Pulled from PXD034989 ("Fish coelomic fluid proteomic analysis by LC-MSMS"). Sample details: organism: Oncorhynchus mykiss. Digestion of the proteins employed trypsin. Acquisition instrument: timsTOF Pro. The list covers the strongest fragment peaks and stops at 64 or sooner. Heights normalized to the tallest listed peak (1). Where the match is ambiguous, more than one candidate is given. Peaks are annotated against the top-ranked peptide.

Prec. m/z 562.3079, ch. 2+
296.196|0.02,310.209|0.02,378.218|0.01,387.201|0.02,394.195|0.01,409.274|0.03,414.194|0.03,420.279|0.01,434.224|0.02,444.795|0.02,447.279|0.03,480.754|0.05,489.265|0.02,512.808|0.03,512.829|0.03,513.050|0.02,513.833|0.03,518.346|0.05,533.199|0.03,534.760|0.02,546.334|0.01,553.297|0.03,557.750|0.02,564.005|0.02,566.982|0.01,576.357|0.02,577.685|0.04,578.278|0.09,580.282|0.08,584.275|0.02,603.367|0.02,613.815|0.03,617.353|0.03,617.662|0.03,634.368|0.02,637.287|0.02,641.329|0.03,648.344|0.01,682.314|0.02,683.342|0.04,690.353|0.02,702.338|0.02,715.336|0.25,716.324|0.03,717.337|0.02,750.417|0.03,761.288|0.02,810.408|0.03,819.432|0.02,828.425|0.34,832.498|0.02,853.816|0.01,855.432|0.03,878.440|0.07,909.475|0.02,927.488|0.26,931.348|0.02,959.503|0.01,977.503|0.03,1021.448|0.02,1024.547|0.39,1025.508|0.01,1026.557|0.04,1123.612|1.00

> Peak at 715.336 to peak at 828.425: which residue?
Observed difference: 113.089. Matching residue: leucine or isoleucine (L/I). Residue mass: 113.084.

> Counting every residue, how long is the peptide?
11 amino acid residues.

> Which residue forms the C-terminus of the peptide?
K = lysine.

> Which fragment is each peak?
m/z 434.224: y4
m/z 578.278: y6 +GS
m/z 715.336: y7 +H
m/z 828.425: y8 +L
m/z 927.488: y9 +V
m/z 1024.547: y10 +P
m/z 296.196: b3 +VPV
m/z 409.274: b4 +L
m/z 546.334: b5 +H
m/z 603.367: b6 +G
m/z 977.503: b10
m/z 489.265: b10^2
m/z 810.408: y8-18
m/z 909.475: y9-18
m/z 959.503: b10-18
m/z 518.346: a5
m/z 553.297: precursor-18^2
m/z 1123.612: precursor

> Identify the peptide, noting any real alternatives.
VPVLHGSASEK
Assignment confidence: secure, 99%

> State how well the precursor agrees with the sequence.
The theoretical m/z is 562.3089, which gives an error of -1.8 ppm.

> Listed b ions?
b3, b4, b5, b6 and b10.